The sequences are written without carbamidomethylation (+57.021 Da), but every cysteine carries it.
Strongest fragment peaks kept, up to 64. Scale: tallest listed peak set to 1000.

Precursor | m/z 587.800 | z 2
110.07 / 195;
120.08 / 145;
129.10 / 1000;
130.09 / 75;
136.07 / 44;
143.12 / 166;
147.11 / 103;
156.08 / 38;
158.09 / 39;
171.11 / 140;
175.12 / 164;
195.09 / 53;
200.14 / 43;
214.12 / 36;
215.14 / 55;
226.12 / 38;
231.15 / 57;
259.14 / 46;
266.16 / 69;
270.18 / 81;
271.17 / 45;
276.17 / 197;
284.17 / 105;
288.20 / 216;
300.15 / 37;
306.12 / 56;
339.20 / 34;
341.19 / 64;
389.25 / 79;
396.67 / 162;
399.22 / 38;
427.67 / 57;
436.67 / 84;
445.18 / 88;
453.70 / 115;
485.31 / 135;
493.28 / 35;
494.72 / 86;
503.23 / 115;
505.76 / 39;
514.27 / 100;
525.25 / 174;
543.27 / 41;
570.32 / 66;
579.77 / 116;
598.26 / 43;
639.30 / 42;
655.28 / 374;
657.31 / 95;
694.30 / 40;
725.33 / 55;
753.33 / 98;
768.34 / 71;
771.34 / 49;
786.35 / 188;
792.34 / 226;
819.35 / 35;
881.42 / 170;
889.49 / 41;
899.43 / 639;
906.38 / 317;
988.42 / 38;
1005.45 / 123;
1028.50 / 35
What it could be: {"FKLENW[+15.9949]GHK": "90%"}
PTMs: oxidation on W6
Theoretical neutral mass: 1173.5931 Da
Explained intensity: 48%
Cleavages seen: 8 of 8
From protein: Glycosyl transferase family 2 (Fjoh_2516, A5FGX8)
Location: 203-211
Taxon: Flavobacterium johnsoniae
Labelled peaks:
110.07 / 195 "Imm-H";
120.08 / 145 "Imm-F";
129.10 / 1000 "y1-H2O";
130.09 / 75 "y1-NH3";
136.07 / 44 "?";
143.12 / 166 "?";
147.11 / 103 "y1";
156.08 / 38 "?";
158.09 / 39 "?";
171.11 / 140 "?";
175.12 / 164 "?";
195.09 / 53 "?";
200.14 / 43 "?";
214.12 / 36 "?";
215.14 / 55 "?";
226.12 / 38 "?";
231.15 / 57 "?";
259.14 / 46 "b2-NH3";
266.16 / 69 "y2-H2O";
270.18 / 81 "?";
271.17 / 45 "?";
276.17 / 197 "b2";
284.17 / 105 "y2";
288.20 / 216 "?";
300.15 / 37 "?";
306.12 / 56 "?";
339.20 / 34 "?";
341.19 / 64 "y3";
389.25 / 79 "b3";
396.67 / 162 "?";
399.22 / 38 "?";
427.67 / 57 "?";
436.67 / 84 "?";
445.18 / 88 "?";
453.70 / 115 "?";
485.31 / 135 "?";
493.28 / 35 "?";
494.72 / 86 "?";
503.23 / 115 "?";
505.76 / 39 "y8-NH3^2+";
514.27 / 100 "y8^2+";
525.25 / 174 "y4-H2O";
543.27 / 41 "y4";
570.32 / 66 "?";
579.77 / 116 "?";
598.26 / 43 "?";
639.30 / 42 "?";
655.28 / 374 "?";
657.31 / 95 "y5";
694.30 / 40 "?";
725.33 / 55 "?";
753.33 / 98 "?";
768.34 / 71 "y6-H2O";
771.34 / 49 "?";
786.35 / 188 "y6";
792.34 / 226 "?";
819.35 / 35 "?";
881.42 / 170 "y7-H2O";
889.49 / 41 "?";
899.43 / 639 "y7";
906.38 / 317 "?";
988.42 / 38 "?";
1005.45 / 123 "?";
1028.50 / 35 "?"

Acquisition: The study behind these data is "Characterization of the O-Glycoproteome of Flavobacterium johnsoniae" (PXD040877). Sample origin: Flavobacterium johnsoniae UW101. The sample: strain: UW101; material: soluble fraction; extract: SDS-PAGE gel bands, trypsin digest. Cleavage enzyme: trypsin. Instrument | Orbitrap Fusion Lumos.